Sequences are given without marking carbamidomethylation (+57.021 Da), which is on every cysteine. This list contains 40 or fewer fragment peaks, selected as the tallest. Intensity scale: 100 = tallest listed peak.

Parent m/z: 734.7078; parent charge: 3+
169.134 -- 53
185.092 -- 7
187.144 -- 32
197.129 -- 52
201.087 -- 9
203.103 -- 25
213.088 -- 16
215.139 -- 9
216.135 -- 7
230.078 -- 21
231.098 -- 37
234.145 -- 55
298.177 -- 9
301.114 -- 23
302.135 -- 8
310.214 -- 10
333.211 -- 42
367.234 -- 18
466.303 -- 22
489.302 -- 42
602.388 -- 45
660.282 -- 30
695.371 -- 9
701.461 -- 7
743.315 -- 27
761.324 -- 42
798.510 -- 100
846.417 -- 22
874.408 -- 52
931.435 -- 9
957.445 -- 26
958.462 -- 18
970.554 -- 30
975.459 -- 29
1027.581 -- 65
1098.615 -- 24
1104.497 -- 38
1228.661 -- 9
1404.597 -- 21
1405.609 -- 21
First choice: MRNEETLTEAGGDPVLGVVSK [99%]
Modified residues: none; Explained intensity: 95%; Bonds covered: 13 of 20; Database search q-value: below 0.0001
What each peak is:
* 169.13 = internal-PV-CO
* 185.09 = internal-DP-CO
* 187.14 = internal-TL-CO
* 197.13 = internal-PV
* 201.09 = internal-EA
* 203.10 = internal-ET-CO
* 213.09 = internal-DP
* 215.14 = internal-TL
* 216.14 = y2-H2O
* 230.08 = internal-GGD
* 231.10 = internal-ET
* 234.15 = y2
* 301.11 = internal-AGGD
* 302.14 = internal-TEA
* 310.21 = internal-PVL
* 333.21 = y3
* 367.23 = internal-PVLG
* 466.30 = internal-PVLGV
* 489.30 = y5
* 602.39 = y6
* 660.28 = b5
* 701.46 = y7
* 743.32 = b6-H2O
* 761.32 = b6
* 798.51 = y8
* 846.42 = a7
* 874.41 = b7
* 957.45 = b8-H2O
* 970.55 = y10
* 975.46 = b8
* 1027.58 = y11
* 1098.62 = y12
* 1104.50 = b9
* 1404.60 = b13
* 1405.61 = b13 M+1

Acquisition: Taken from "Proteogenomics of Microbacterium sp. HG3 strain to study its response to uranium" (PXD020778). Sample source (organism): Microbacterium sp. The digestion used trypsin. MS instrument: Q Exactive HF.